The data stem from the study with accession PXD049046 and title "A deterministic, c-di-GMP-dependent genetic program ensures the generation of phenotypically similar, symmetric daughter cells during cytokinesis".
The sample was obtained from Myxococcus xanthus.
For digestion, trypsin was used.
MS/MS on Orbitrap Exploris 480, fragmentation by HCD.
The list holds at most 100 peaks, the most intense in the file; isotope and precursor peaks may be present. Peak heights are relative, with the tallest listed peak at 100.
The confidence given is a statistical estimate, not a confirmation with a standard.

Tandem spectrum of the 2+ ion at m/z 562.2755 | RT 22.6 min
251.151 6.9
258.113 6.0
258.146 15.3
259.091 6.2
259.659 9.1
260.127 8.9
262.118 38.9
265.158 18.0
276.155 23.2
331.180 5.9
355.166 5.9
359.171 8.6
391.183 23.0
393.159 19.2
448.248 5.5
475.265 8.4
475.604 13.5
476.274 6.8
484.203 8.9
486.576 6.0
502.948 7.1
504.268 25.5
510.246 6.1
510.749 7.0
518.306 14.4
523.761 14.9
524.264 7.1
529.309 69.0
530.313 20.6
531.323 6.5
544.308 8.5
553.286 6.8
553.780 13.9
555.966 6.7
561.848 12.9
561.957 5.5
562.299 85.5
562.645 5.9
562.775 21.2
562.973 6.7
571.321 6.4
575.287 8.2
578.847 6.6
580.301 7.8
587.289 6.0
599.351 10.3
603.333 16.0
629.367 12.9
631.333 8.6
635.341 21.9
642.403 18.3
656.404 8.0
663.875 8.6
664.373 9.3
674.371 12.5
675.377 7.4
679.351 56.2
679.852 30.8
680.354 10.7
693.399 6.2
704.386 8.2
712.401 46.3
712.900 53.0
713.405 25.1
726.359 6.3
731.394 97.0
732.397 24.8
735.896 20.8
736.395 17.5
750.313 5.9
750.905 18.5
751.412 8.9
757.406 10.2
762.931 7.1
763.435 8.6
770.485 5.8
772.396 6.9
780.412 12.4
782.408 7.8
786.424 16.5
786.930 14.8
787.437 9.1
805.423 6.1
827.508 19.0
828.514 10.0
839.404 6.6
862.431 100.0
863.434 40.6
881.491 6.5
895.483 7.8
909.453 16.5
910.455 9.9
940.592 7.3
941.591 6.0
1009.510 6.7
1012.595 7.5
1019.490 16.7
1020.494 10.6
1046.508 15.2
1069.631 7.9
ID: NFMGAVIDEK 99%
PTMs: none; Precursor error: -1.3 ppm; Intensity explained: 28%; Bonds covered: 8 of 9; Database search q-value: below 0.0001; Measured neutral mass: 1122.536 Da; Residues whose order the peaks leave open: E9-K10
Marked peaks: y2-H2O 258.146 | b2 262.118 | y2 276.155 | y3 391.183 | b3 393.159 | y4 504.268 | y5 603.333 | y6 674.371 | y6 isotope 675.377 | y7 731.394 | y7 isotope 732.397 | y8 862.431 | y8 isotope 863.434 | y9 1009.510